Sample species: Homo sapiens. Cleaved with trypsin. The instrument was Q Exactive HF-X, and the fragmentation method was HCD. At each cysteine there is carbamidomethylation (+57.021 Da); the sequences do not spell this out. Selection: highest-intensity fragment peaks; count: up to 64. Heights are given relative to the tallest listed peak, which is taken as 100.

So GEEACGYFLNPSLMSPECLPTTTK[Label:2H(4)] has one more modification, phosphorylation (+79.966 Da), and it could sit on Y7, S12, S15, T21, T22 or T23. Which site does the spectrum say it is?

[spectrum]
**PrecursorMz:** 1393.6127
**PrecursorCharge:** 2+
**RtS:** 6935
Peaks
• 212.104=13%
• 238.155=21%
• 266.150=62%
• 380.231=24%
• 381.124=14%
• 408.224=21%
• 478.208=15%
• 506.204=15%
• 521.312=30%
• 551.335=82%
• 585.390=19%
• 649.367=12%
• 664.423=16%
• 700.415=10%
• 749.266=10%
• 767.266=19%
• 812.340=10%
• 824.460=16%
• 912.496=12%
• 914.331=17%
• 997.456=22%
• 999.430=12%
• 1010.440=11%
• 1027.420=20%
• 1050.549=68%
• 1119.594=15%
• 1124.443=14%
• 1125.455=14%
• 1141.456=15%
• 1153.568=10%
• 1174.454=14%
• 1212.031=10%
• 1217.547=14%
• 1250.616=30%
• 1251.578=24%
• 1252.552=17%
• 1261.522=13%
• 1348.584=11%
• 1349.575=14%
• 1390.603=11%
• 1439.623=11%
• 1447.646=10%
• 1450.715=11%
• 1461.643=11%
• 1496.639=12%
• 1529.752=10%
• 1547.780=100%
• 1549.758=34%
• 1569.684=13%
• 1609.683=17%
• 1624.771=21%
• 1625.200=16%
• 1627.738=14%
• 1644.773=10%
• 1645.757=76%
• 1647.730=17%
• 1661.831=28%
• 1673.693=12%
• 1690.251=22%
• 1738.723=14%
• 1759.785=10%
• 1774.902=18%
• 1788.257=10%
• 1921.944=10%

On the basis of y10+ at 1217.547, y11+ at 1348.584 and b14+ at 1569.684, the site that fits is S15, not S12. y5+ at 551.335, y6+ at 664.423 and y9+ at 1050.549: consistent with S15, not with T21. It is S15, and not T22, that fits y5+ at 551.335, y6+ at 664.423 and y9+ at 1050.549. The site is S15: GEEACGYFLNPSLMS[Phospho]PECLPTTTK[Label:2H(4)].

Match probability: 0.99
Interpreted peaks: 1547.780 [y14-H3PO4+], 551.335 [y5+], 1645.757 [y14+], 1050.549 [y9+], 1250.616 [y11-H3PO4+], 1661.831 [y15-H3PO4+], 1251.578 [y22-H3PO4++], 1027.420 [b9+], 767.266 [b7+], 1774.902 [y16-H3PO4+], 914.331 [b8+], 664.423 [y6+], 824.460 [y7+], 1141.456 [b10+], 1125.455 [b10-NH3+ iso1], 1217.547 [y10+], 1124.443 [b10-NH3+], 1627.738 [y14-H2O+], 381.124 [CGY internal], 212.104 [NP internal], 1569.684 [b14+], 999.430 [a9+], 1348.584 [y11+], 1450.715 [y13-H3PO4+], 1461.643 [y12+], 1759.785 [y15+], 1921.944 [y17-H3PO4+], 749.266 [b7-H2O+]